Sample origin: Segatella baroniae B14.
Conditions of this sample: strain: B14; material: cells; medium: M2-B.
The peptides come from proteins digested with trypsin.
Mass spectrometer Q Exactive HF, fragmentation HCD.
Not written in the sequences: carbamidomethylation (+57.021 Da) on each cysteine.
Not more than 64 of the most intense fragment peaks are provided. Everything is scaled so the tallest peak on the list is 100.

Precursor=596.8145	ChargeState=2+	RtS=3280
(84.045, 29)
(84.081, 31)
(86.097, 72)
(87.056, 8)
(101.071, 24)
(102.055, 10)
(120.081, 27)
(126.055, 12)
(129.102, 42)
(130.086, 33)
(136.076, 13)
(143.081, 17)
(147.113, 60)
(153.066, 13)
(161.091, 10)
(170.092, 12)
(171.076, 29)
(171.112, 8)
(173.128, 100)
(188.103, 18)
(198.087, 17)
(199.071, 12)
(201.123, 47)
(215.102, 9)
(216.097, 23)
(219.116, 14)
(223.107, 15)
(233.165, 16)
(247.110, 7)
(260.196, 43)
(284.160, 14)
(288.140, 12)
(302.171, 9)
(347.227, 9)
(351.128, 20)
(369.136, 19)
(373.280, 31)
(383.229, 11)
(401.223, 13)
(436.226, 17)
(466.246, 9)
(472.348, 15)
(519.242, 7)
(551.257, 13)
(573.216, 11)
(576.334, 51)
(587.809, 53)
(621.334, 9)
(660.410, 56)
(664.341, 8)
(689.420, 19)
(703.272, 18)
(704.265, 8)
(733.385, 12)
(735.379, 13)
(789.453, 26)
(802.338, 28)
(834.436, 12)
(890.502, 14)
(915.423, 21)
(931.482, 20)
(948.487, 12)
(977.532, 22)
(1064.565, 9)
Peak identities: 147.113 = y1, 260.196 = y2, 373.280 = y3, 472.348 = y4, 660.410 = y6, 789.453 = y7, 890.502 = y8, 977.532 = y9, 1064.565 = y10, 216.097 = b2, 129.102 = y1-H2O, 130.086 = y1-NH3, 198.087 = b2-H2O, 199.071 = b2-NH3, 573.216 = b6-NH3, 703.272 = b7-H2O, 802.338 = b8-H2O, 915.423 = b9-H2O, 101.071 = a1, 188.103 = a2, 587.809 = precursor-H2O++, 288.140 = internal GMV, 401.223 = internal GMVL, 84.045 = immonium E-H2O, 84.081 = immonium K-NH3, 86.097 = immonium L/I, 102.055 = immonium E
Assignment: QSSTEGMVLLK
Confidence: 99%
Mass error: -2.1 ppm
Cleavages seen: 9 of 10
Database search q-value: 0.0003
Protein: Exo-1,4-beta glucosidase (PBR_0352, D8DY03)
Order not shown by the fragments: G6-M7